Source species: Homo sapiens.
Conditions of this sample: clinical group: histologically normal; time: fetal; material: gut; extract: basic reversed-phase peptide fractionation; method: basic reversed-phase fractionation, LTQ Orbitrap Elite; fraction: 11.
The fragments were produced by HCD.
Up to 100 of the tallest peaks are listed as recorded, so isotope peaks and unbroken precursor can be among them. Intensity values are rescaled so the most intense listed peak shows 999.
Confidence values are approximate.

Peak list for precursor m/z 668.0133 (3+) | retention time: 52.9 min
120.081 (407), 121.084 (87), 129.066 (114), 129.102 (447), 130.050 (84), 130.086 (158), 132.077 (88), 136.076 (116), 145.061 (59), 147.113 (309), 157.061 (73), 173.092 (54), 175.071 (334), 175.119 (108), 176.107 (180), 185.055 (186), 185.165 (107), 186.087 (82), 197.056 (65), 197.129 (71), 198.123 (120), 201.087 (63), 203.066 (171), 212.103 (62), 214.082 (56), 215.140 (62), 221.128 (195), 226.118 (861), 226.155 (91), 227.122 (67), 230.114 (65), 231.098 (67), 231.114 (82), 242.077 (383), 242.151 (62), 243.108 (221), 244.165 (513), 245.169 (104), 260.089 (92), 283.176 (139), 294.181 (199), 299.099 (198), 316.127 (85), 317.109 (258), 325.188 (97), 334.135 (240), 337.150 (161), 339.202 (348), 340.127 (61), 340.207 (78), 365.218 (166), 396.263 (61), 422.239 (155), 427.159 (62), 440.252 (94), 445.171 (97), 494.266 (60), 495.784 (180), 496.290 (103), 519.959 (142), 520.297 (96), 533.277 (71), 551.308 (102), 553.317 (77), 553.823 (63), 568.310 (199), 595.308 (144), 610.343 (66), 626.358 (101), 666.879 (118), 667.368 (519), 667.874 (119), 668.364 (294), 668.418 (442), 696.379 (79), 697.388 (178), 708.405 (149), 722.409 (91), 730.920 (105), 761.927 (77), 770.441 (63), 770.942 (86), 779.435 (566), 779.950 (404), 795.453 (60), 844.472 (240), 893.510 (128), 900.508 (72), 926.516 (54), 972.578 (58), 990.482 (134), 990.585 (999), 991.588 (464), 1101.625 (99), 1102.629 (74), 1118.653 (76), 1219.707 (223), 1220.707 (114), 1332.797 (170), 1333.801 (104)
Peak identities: 779.435 y_14++ | 129.102 y_1-H2O | 120.081 imm. F | 242.077 b_3-H2O | 339.202 internal PQL | 175.071 a_2 | 147.113 y_1 | 317.109 b_4 | 243.108 internal GGQ | 294.181 y_2 | 568.310 internal PQLTQ | 299.099 b_4-H2O | 185.055 b_2-H2O | 495.784 y_9++ | 203.066 b_2 | 365.218 y_3 | 130.086 y_1-NH3 | 595.308 y_5 | 283.176 internal PGK | 893.510 y_8 | 496.290 y_9++ M+1 | 445.171 b_5 | 440.252 internal PQLT | 260.089 b_3 | 121.084 imm. F M+1 | 340.207 internal PQL M+1 | 610.343 y_11++ | 427.159 b_5-H2O | 396.263 internal PGKL | 494.266 y_4
Leading candidate: DSGGQPQLTQPGKLTEAFK
Confidence: 99%
Lower-ranked matches: nothing close
PTMs: none
Chemical formula: C87H140N24O30
Monoisotopic mass: 2001.0167 Da
Precursor mass error: +0.7 ppm
Protein: Protein NDRG2 (NDRG2, Q9UN36)
Residues: 290-308
Neutral mass: 2001.018 Da
Residues whose order the peaks leave open: D1-S2, P6-L8, T9-Q10, G12-L14